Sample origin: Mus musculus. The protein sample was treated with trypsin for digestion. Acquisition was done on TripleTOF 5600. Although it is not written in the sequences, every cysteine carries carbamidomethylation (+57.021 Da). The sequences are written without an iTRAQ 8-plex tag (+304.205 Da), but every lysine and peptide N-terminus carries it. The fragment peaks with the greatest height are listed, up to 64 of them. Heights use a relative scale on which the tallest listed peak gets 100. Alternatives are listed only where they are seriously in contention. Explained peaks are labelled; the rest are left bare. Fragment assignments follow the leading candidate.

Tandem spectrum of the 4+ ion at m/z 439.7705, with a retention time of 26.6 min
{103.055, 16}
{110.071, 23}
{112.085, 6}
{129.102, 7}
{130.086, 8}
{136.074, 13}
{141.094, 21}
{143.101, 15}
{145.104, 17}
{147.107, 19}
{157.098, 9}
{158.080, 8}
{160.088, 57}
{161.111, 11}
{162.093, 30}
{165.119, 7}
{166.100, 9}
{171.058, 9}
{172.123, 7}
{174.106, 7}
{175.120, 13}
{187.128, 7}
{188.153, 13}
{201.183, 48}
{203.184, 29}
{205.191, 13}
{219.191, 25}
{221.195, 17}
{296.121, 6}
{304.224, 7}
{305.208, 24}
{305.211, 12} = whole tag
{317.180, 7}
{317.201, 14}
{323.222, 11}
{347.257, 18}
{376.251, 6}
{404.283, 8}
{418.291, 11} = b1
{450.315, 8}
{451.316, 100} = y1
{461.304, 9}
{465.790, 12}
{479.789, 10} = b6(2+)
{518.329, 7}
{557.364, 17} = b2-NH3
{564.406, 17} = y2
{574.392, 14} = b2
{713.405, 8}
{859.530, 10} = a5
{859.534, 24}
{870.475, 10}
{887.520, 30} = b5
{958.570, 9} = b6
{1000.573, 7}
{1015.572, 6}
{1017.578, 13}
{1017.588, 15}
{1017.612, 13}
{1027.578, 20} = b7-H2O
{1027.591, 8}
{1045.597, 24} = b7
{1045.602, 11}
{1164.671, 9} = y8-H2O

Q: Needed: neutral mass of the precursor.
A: First m/z − 1.00728, then × 4: 1755.053 Da.

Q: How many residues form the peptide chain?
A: 10 residues.

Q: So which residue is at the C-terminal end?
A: Lysine, written K.

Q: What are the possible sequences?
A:
#1 LRPSEASFLK (99%)

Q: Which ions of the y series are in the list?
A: y1 and y2.

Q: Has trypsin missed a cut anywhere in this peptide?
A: None.

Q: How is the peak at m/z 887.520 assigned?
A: The signal at m/z 887.520 is annotated b5: the first 5 residues (LRPSE), charge 1+.

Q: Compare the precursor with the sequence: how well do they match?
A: Referenced to the computed m/z of 439.7699, the error is +1.4 ppm.